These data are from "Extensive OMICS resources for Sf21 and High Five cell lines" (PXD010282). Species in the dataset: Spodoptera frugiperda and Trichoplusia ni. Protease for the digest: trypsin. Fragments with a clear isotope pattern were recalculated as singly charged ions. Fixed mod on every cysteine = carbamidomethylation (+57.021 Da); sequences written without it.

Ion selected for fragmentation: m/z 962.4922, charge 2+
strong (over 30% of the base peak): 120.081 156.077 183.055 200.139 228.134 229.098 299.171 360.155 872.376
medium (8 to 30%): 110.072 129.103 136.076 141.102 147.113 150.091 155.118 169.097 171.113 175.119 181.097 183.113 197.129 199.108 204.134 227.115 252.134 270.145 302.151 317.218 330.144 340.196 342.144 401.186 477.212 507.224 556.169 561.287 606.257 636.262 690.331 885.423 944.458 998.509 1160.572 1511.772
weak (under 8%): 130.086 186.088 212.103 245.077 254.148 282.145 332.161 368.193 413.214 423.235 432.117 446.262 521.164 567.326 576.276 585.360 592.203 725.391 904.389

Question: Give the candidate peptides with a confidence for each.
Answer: NIANPTAMLLCSANLLAH, probability 99%

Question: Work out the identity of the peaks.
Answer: 156.077 -> y1; 227.115 -> y2; 340.196 -> y3; 567.326 -> y5; 725.391 -> y7; 885.423 -> y8; 998.509 -> y9; 1511.772 -> y14; 228.134 -> b2; 299.171 -> b3; 413.214 -> b4; 282.145 -> b3-NH3; 200.139 -> a2; 252.134 -> int PTA-H2O; 270.145 -> int PTA; 401.186 -> int PTAM; 110.072 -> immonium H

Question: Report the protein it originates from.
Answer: Isocitrate dehydrogenase [NAD] subunit, mitochondrial (LOC118270799, A0A2H1W5S1, Spodoptera frugiperda), residues 324 to 341 (not unique: other genes encoding it, 1).